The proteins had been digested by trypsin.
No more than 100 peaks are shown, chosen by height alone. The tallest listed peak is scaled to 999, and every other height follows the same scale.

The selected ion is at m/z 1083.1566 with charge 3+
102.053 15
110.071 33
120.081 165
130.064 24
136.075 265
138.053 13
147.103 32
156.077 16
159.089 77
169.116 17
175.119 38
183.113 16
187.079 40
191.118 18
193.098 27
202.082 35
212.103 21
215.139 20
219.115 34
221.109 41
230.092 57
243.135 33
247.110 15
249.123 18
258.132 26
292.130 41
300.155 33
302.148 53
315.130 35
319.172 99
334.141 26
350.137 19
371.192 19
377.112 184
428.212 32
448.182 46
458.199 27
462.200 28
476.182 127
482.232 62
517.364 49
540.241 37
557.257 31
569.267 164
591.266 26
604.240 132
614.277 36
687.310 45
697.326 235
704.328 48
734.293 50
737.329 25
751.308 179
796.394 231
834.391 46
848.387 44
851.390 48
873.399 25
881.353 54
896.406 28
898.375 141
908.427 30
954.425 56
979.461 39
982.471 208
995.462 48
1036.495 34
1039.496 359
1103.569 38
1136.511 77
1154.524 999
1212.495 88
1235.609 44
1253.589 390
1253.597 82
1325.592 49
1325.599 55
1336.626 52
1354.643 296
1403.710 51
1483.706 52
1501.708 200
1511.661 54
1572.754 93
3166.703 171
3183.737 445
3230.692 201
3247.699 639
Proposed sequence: NDM[Oxidation]VQYFGEQINGYAFTVN[Deamidated]GWVQSYGSR (prob. 0.95); NDM[Oxidation]VQFYGEQINGYAFTVN[Deamidated]GWVQSYGSR (prob. 0.05)
Two adjacent residues could be the other way round.
Molecular formula: C145H203N37O47S
Calculated monoisotopic mass: 3246.4353 Da
Mass error: +3.9 ppm
Bonds covered: 16 of 27
Annotation (best match): y1 at 175.119; y3 at 319.172; y4 at 482.232; y5 at 569.267; y6 at 697.326; y7 at 796.394; y8 at 982.471; y9 at 1039.496; y10 at 1154.524; y11 at 1253.589; y12 at 1354.643; y13 at 1501.708; y14 at 1572.754; b3 at 377.112; b4 at 476.182; b5 at 604.240; y3-NH3 at 302.148; y10-H2O at 1136.511; y12-H2O at 1336.626; y13-H2O at 1483.706; b5-CH4SO at 540.241; a2 at 202.082; a4 at 448.182; internal AF-CO at 191.118; internal AF at 219.115; internal M[Oxidation]V at 247.110; internal FT at 249.123; internal QY at 292.130; internal GEQ at 315.130; internal FGE at 334.141; internal EQI at 371.192; internal GEQI at 428.212; internal FGEQ at 462.200; Imm-F at 120.081; Imm-Y at 136.075; Imm-W at 159.089